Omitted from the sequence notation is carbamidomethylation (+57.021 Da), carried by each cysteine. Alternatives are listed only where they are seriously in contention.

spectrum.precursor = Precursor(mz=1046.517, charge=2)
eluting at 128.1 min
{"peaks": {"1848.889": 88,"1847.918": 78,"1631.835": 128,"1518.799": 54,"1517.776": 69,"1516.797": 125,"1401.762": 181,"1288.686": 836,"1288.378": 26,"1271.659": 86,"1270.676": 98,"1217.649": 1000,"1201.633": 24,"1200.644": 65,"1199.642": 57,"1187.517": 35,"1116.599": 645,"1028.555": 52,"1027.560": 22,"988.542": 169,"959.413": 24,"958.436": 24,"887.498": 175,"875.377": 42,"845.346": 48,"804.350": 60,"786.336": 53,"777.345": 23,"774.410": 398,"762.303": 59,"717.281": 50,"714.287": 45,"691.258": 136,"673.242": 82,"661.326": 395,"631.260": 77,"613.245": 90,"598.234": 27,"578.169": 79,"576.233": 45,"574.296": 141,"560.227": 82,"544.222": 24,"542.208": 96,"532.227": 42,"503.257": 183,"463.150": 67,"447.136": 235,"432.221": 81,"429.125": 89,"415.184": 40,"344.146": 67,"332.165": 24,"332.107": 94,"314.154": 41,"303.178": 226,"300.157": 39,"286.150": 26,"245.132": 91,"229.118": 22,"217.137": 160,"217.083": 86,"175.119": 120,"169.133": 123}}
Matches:
#1 LMSEDDLATAGTILSAAEQR [99%]
Molecular formula: C86H146N24O34S
Monoisotopic mass: 2091.0154 Da
Matched intensity: 81%
Bond coverage: 17 of 19
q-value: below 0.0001
Peak labels:
y(12)+ 1217.649
y(13)+ 1288.686
y(11)+ 1116.599
y(7)+ 774.410
y(6)+ 661.326
int. SEDD 447.136
y(2)+ 303.178
y(4)+ 503.257
y(14)+ 1401.762
y(8)+ 887.498
y(9)+ 988.542
a(2)+ 217.137
y(5)+ 574.296
b(6)+ 691.258
y(16)+ 1631.835
y(15)+ 1516.797
y(1)+ 175.119
y(13)-H2O+ 1270.676
int. SED 332.107
b(2)+ 245.132
int. SE 217.083
y(13)-NH3+ 1271.659
y(3)+ 432.221
int. MSED 463.150
int. DDL 344.146
y(12)-H2O+ isotope 1200.644
b(7)+ 804.350
y(12)-H2O+ 1199.642
b(7)-H2O+ 786.336
b(5)+ 576.233
b(8)+ 875.377
b(3)-H2O+ 314.154
int. DDLA 415.184
int. DLA 300.157
b(12)-H2O+ 1187.517
y(2)-NH3+ 286.150
b(3)+ 332.165
int. DL 229.118
y(10)-H2O+ 1027.560

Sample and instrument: The sample: organism: Bdellovibrio bacteriovorus; material: cells; extract: whole cell extract; method: Q Exactive, HCD, 120 min gradient. Protease used: trypsin. For these spectra the fragmentation method was HCD.